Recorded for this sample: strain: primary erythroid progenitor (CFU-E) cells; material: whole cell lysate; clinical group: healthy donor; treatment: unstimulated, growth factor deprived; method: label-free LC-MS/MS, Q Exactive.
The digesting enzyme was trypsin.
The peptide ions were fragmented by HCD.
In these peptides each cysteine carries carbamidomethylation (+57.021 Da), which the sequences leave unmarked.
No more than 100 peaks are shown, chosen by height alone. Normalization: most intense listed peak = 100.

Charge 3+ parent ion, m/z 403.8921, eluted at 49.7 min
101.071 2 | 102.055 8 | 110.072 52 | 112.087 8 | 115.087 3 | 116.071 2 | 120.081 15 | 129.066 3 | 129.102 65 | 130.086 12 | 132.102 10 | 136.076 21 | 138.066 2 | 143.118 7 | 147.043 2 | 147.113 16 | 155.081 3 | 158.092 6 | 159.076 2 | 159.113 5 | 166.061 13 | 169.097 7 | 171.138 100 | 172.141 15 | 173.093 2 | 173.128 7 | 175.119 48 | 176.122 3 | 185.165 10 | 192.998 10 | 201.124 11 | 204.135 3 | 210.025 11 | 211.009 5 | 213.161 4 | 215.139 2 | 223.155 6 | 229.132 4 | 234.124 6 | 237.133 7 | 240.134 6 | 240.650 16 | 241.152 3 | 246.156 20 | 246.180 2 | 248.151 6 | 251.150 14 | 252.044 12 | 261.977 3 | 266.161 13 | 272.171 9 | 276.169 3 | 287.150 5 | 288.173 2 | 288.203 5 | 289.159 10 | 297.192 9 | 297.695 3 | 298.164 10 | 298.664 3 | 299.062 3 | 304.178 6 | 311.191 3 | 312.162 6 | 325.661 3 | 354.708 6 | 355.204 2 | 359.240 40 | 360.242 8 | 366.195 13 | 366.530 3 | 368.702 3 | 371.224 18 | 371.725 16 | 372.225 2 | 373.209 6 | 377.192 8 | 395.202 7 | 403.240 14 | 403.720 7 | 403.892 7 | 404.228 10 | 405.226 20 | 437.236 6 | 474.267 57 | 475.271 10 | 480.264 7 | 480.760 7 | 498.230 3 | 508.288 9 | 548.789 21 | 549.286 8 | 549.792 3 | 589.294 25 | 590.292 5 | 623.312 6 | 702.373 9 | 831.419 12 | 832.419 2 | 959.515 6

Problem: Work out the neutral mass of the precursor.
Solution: The neutral mass is 1208.654 Da, from (m/z − 1.00728) × 3.

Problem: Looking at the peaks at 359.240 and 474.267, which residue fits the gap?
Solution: A residue mass of 115.027, that of aspartate (D), matches the observed gap of 115.027.

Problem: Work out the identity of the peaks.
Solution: 175.119 y1 +R, 246.156 y2 +A, 359.240 y3 +L, 474.267 y4 +D, 589.294 y5 +N(deam), 702.373 y6 +L, 831.419 y7 +E, 959.515 y8 +K, 480.264 y8²⁺, 548.789 y9²⁺ +H, 366.195 y9³⁺, 251.150 b2 +IH, 508.288 b4 +KE, 311.191 b5²⁺ +L, 368.702 b6²⁺ +N(deam), 158.092 y1-NH3, 229.132 y2-NH3, 223.155 a2, 403.892 parent³⁺, 377.192 internal-HKE-H2O, 395.202 internal-HKE, 102.055 Imm-E, 110.072 Imm-H, 112.087 Imm-R-NH3, 176.122 y1 13C, 360.242 y3 13C, 366.530 y9³⁺ 13C, 475.271 y4 13C, 549.286 y9²⁺ 13C, 549.792 y9²⁺ 13C2, 590.292 y5 13C, 832.419 y7 13C

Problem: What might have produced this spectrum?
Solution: IHKELN(deam)DLAR (confident)